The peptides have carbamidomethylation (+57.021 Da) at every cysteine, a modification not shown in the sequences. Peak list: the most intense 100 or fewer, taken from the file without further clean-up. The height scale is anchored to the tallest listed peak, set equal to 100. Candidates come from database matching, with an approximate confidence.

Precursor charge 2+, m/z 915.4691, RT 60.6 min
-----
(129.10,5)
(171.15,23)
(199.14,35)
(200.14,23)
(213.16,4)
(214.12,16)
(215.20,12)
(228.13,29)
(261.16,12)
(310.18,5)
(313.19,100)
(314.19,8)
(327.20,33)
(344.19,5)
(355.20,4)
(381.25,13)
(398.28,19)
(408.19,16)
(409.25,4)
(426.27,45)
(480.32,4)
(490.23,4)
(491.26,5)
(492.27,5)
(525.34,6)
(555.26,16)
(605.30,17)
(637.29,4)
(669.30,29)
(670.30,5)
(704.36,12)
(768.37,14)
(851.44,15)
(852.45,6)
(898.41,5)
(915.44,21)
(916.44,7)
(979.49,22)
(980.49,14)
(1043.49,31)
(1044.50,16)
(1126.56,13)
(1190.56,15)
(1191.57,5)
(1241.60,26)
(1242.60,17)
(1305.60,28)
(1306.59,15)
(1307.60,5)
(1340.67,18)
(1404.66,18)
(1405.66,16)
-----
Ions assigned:
m/z 313.19: b_3+
m/z 426.27: b_4+
m/z 199.14: b_2+
m/z 327.20: internal-VNL
m/z 1043.49: y_10+
m/z 669.30: y_6+
m/z 228.13: internal-NL
m/z 1305.60: y_12+
m/z 171.15: a_2+
m/z 200.14: internal-NL-CO
m/z 398.28: a_4+
m/z 1340.67: y_13-CH4SO+
m/z 1404.66: y_13+
m/z 605.30: y_6-CH4SO+
m/z 408.19: y_4+
m/z 214.12: internal-VN
m/z 555.26: y_5+
m/z 1044.50: y_10+ 13C
m/z 1405.66: y_13+ 13C
m/z 1190.56: y_11+
m/z 851.44: y_8-CH4SO+
m/z 768.37: y_7+
m/z 1126.56: y_11-CH4SO+
m/z 261.16: y_3+
m/z 314.19: b_3+ 13C
m/z 852.45: y_8-CH4SO+ 13C
m/z 525.34: b_5+
m/z 491.26: y_5-CH4SO+
m/z 129.10: y_1-H2O+
m/z 344.19: y_4-CH4SO+
m/z 898.41: y_8-NH3+
m/z 1191.57: y_11+ 13C
m/z 213.16: internal-LV
m/z 409.25: b_4-NH3+
Plausible peptides:
* VVNLVDFGAFVNFM[+15.9949]GGK | 99%
Mods: oxidation on M14
Molecular formula: C85H128N20O23S
Mass error: +3.0 ppm
Intensity explained: 77%
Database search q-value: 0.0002
Measured neutral mass: 1828.924 Da
Residues the ladder does not order: G8-F10, G15-K17

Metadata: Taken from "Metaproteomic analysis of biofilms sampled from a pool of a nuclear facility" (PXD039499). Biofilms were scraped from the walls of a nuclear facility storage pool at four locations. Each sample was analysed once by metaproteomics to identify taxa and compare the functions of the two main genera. Conditions of this sample: organism: biofilm bacterial community (Sphingomonas, Caulobacter, Acidovorax); material: biofilm scraped from pool wall; setting: storage pool for radioactive materials in a nuclear facility. Proteolysis: trypsin. The spectra were recorded on Q Exactive HF.